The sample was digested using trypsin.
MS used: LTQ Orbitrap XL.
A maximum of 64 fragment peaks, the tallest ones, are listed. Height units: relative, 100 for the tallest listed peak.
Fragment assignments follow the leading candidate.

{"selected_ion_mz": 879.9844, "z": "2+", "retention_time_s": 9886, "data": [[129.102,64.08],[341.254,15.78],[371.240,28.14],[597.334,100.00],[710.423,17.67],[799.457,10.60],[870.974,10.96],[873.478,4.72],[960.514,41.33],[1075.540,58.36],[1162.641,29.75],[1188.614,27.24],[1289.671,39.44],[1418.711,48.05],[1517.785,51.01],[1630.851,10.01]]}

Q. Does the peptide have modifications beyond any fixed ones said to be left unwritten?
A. No, none to report.

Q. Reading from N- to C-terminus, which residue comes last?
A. Arginine, R.

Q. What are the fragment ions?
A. 341.254 b3; 371.240 y3; 597.334 y5; 710.423 y6; 799.457 b7; 870.974 precursor-H2O++; 873.478 y7; 960.514 y8; 1075.540 y9; 1162.641 b10; 1188.614 y10; 1289.671 y11; 1418.711 y12; 1517.785 y13; 1630.851 y14

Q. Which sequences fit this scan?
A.
1) KLVETLDSYIPEPVR (0.99)

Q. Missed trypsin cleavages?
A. It contains 1, located after K1.

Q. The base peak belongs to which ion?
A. The identity of the m/z 597.334 peak is y5: the last 5 residues (PEPVR), charge 1+.

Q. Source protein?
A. Elongation factor Tu-A (tufA, Q88QP8), residues 194 to 208.

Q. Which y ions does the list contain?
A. y3, y5, y6, y7, y8, y9, y10, y11, y12, y13 and y14.